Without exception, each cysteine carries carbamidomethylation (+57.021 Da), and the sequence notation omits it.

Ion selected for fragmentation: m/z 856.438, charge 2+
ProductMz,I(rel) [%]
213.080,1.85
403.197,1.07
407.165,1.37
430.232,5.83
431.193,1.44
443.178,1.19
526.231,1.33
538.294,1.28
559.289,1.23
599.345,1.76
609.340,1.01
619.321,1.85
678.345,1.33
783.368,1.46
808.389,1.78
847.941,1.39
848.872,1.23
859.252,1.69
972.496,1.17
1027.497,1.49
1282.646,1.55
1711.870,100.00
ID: ERTVLGNTYTFPDAK
Certainty: highly likely, 90%
PTMs: none
Formula: C76H118N20O25
Calculated mass: 1710.8577 Da
Intensity explained: 84%
Backbone bonds with an ion: 4 of 14
Source protein: Outer membrane protein beta-barrel domain-containing protein (Fjoh_2314, A5FHH3)
Species: Flavobacterium johnsoniae
Matched peaks: y4 = 430.232, y6 +TF = 678.345, b5 = 599.345, b11 = 1282.646, b14++ +PDA = 783.368, y5-H2O = 559.289, parent = 1711.870

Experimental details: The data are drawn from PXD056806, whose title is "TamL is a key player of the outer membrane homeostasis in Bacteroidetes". The sample was prepared from Flavobacterium johnsoniae. Sample conditions: medium: CYE medium. Enzymatic digestion was performed using trypsin. Measurements were performed with timsTOF Pro as the instrument.